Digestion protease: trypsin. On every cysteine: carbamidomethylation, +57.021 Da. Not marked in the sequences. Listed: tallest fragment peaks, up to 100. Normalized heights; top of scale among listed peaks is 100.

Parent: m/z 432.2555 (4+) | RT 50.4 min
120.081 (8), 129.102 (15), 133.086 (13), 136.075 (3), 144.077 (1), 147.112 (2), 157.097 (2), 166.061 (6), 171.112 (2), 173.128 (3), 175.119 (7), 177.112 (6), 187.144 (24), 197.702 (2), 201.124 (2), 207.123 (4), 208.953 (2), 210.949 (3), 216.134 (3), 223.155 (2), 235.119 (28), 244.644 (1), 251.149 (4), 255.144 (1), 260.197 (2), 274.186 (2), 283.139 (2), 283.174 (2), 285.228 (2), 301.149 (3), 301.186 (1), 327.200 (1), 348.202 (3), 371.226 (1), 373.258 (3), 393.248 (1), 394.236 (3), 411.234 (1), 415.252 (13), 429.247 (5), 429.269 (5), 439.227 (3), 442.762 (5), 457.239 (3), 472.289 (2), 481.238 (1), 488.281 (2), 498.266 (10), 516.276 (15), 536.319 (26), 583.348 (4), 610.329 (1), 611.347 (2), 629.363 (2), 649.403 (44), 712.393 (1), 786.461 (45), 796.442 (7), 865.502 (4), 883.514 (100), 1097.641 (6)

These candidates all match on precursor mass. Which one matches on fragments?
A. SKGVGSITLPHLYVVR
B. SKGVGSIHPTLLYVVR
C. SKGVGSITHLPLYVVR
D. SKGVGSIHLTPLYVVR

A, which is SKGVGSITLPHLYVVR. b and y ions matched in the spectrum: 12 for A, 10 for B, 10 for C and 10 for D.

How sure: 0.99
Ion assignments: y1 175.12 | y2 274.19 | y3 373.26 | y4 536.32 | y5 649.40 | y6 786.46 | y7 883.51 | y9 1097.64 | b2 216.13 | b5 429.25 | b6 516.28 | b7 629.36 | b3-H2O 255.14 | b5-H2O 411.23 | b6-H2O 498.27 | b7-H2O 611.35 | b8-H2O 712.39 | a6 488.28 | internal-GV-CO 129.10 | internal-GV 157.10 | internal-SI-CO 173.13 | internal-SI 201.12 | internal-PH-CO 207.12 | internal-HL-CO 223.16 | internal-PH 235.12 | internal-HL 251.15 | internal-GVGS 301.15 | internal-LPH 348.20 | internal-SITL 415.25 | immonium Y 136.08